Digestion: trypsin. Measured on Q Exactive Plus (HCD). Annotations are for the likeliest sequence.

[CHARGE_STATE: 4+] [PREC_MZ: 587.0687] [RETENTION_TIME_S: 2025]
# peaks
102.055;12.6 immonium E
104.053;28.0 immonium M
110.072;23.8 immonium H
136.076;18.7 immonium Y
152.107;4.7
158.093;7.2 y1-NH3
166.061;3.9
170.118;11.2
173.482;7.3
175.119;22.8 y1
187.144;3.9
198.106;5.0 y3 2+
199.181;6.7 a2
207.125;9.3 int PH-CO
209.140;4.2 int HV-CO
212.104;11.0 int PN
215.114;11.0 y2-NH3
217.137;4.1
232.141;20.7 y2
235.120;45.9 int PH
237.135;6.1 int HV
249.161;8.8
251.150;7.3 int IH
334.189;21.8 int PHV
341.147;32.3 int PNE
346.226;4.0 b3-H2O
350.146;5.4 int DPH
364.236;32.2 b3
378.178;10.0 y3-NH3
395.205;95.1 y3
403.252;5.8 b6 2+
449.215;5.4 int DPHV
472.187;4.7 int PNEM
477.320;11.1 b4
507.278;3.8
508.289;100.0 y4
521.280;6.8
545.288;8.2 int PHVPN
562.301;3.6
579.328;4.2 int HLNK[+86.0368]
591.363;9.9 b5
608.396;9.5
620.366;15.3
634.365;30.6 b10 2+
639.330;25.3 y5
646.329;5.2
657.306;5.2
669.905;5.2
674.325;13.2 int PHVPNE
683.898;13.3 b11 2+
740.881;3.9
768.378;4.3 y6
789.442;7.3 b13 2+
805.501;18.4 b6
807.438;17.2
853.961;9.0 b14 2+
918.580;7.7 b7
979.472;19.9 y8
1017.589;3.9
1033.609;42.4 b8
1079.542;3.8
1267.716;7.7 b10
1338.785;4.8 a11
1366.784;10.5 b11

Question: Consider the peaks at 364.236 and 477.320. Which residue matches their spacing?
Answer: Gap of 113.084 observed, consistent with residue mass 113.084 for leucine or isoleucine (L/I).

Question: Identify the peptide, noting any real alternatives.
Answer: LIHLNK[+86.0368]IDPHVPNEMLYGR (90%)

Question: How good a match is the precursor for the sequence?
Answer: Error in ppm: +4.1 (calculated m/z 587.0663).

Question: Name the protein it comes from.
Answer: Glutathione S-transferase LANCL1 (Lancl1, O89112), residues 137 to 155.

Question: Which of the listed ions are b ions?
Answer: b3, b4, b5, b6, b7, b8, b10, b11, b13 and b14.